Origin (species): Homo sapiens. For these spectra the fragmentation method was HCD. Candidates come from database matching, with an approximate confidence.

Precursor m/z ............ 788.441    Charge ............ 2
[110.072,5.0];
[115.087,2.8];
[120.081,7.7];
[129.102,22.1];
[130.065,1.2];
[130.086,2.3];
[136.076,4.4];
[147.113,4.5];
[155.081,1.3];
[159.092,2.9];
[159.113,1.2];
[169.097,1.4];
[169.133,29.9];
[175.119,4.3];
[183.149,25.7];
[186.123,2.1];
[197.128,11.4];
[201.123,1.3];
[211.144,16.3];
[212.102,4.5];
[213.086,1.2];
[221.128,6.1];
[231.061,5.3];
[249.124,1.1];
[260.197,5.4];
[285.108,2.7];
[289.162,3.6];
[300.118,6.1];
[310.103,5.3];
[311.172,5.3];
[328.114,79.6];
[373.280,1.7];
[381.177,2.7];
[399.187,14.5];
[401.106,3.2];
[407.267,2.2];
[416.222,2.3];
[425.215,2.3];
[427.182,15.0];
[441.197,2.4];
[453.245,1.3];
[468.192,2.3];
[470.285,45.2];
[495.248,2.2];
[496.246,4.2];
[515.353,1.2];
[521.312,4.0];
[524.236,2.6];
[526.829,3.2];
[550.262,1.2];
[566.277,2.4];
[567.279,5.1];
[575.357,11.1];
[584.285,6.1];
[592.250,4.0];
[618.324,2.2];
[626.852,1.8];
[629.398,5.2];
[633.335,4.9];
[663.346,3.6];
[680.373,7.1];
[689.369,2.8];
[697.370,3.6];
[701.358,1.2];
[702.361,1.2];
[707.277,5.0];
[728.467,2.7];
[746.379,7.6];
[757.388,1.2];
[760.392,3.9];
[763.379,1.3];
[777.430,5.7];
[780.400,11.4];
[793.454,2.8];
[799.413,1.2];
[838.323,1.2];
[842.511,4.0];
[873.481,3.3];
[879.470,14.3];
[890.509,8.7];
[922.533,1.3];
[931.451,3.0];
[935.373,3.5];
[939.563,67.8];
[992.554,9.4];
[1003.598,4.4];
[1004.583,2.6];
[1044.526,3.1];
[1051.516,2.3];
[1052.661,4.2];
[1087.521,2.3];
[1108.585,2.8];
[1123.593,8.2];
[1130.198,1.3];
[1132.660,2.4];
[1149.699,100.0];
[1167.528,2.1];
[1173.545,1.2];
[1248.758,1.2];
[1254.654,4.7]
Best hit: DDPVPLPNVNAAILK
Conf.: 0.99
Mods: none | Elemental formula: C71H118N18O22 | Backbone bonds with an ion: 12 of 14 | Protein match: S-phase kinase-associated protein 1 (SKP1, P63208) | Protein positions: 42-56 | Taxon: Homo sapiens | Observed mass: 1574.867 Da | Order not fixed by the main ion series: none
Peak assignments:
y1	147.113
y2	260.197
y3	373.280
y5	515.353
y6	629.398
y7	728.467
y8	842.511
y9	939.563
y9++	470.285
y10++	526.829
y11	1149.699
y11++	575.357
y12	1248.758
b2	231.061
b3	328.114
b4	427.182
b5	524.236
y1-H2O	129.102
y1-NH3	130.086
y9-NH3	922.533
b3-H2O	310.103
a3	300.118
a4	399.187
internal PV-CO	169.133
internal PL-CO	183.149
internal PV	197.128
internal PL	211.144
internal PN	212.102
internal DP	213.086
internal PNV	311.172
internal PVPL	407.267
internal PNVN	425.215